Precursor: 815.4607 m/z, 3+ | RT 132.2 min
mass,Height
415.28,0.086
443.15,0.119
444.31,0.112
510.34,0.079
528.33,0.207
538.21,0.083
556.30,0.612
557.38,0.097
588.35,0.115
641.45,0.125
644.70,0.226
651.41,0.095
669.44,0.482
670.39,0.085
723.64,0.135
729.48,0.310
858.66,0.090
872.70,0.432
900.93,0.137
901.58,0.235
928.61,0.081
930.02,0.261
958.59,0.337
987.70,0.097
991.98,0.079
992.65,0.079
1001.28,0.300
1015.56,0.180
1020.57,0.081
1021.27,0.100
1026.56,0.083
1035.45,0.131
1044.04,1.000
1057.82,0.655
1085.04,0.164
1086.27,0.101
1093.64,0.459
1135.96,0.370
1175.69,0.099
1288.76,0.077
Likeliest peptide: IPIVSVHDGEAGLLDNLGSIIGVR (confident)
Molecular formula: C108H182N30O34; Theoretical neutral mass: 2443.3435 Da; Mass error: +6.9 ppm; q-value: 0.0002; Protein: Pyruvate dehydrogenase E1 component (ace, Q6MQR6); Species: Bdellovibrio bacteriovorus; Measured neutral mass: 2443.360 Da
Identified fragments:
644.70: y6
928.61: y9
1044.04: y10
510.34: b5
1175.69: b12
588.35: b12++
1288.76: b13
872.70: b17++
1001.28: b20++
1057.82: b21++
1135.96: b23++

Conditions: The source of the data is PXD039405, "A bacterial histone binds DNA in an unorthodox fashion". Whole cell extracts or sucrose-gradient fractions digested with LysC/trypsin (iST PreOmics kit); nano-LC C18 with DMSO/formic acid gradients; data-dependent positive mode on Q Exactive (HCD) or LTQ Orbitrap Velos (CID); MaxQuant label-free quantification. Recorded for this sample: organism: Bdellovibrio bacteriovorus; material: cells; extract: sucrose gradient top fraction (soluble cytosolic proteins); method: LTQ Orbitrap Velos, CID, 120 min stepped gradient. Digestion protease: trypsin. For these spectra the fragmentation method was CID. MS2 resolution: low (0.5 m/z tolerance).